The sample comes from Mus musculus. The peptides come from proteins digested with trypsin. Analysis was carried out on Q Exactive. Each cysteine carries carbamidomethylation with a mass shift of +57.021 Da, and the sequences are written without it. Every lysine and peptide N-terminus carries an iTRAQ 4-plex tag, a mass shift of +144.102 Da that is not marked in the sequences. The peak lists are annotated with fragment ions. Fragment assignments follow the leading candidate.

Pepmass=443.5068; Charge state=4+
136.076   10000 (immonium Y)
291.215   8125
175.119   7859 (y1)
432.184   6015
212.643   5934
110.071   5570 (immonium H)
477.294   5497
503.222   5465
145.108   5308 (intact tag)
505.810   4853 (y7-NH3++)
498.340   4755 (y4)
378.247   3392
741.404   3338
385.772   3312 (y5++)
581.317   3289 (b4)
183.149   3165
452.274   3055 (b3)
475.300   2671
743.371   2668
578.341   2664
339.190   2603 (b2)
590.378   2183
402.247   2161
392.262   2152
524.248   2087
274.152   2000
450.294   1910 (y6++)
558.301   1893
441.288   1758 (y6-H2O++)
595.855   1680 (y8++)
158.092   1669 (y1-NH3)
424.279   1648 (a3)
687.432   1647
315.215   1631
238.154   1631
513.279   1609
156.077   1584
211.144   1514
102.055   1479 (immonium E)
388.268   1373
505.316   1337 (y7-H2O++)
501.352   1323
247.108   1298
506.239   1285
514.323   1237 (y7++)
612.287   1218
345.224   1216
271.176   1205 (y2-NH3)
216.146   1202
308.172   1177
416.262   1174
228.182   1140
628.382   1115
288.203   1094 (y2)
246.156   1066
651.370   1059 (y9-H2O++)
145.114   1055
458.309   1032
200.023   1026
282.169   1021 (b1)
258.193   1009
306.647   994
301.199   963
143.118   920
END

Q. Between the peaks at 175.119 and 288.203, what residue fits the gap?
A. A gap of 113.084 fits leucine or isoleucine (L/I), residue mass 113.084.

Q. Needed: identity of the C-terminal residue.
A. That is arginine (R).

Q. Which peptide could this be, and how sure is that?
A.
- HGIEYQEKPLLR, confident, 99%

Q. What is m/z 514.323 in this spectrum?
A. The ion at m/z 514.323 is y7++, corresponding to the last 7 residues (QEKPLLR), charge 2+.

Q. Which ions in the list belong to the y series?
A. y1, y2, y4, y5, y6, y7 and y8.

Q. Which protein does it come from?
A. Acyl-CoA 6-desaturase (Fads2, Q9Z0R9), residues 410 to 421.